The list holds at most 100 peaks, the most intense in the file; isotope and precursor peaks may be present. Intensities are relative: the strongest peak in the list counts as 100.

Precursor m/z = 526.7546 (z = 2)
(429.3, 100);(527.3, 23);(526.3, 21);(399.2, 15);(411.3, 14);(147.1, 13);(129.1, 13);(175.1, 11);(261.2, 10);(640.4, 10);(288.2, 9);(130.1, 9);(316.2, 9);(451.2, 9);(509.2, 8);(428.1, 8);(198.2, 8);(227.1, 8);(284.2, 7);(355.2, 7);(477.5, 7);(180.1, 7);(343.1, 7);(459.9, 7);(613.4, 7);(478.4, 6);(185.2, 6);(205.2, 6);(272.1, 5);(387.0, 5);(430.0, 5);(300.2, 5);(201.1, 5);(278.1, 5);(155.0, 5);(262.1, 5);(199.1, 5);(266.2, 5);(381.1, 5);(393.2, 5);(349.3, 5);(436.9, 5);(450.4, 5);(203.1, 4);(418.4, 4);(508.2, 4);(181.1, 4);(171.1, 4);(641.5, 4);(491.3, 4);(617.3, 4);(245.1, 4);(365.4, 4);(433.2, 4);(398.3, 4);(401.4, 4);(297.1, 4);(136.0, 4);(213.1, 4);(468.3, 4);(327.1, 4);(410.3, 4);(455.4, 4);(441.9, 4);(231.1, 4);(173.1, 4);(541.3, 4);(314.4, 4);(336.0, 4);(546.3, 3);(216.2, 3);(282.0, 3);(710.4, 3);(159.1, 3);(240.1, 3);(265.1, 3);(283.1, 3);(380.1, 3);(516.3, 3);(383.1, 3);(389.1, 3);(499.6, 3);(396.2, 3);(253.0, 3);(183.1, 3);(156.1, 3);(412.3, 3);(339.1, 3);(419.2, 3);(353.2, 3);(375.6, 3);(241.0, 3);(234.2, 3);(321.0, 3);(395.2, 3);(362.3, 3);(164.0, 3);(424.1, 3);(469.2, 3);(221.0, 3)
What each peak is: 147.1 = y1 +K | 261.2 = y2 +N | 428.1 = y3 +S[Phospho] | 640.4 = y5 +LV | 227.1 = b2 +EP | 129.1 = y1-H2O | 429.3 = y4-H3PO4 | 509.2 = y4-H2O | 395.2 = b4-H2O | 641.5 = y5 iso1
Leading candidate: EPVSLVS[Phospho]NK
Match probability: 0.98
Mods: phosphorylation on S7
Molecular formula: C42H74N11O18P
Monoisotopic mass: 1051.4951 Da
Observed mass: 1051.495 Da
Order not shown by the fragments: E1-P2, V3-S4, L5-V6

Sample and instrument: Sample: Mus musculus. Measured on Orbitrap Fusion Lumos. Fragment masses are of low resolution, good to about 0.5 m/z.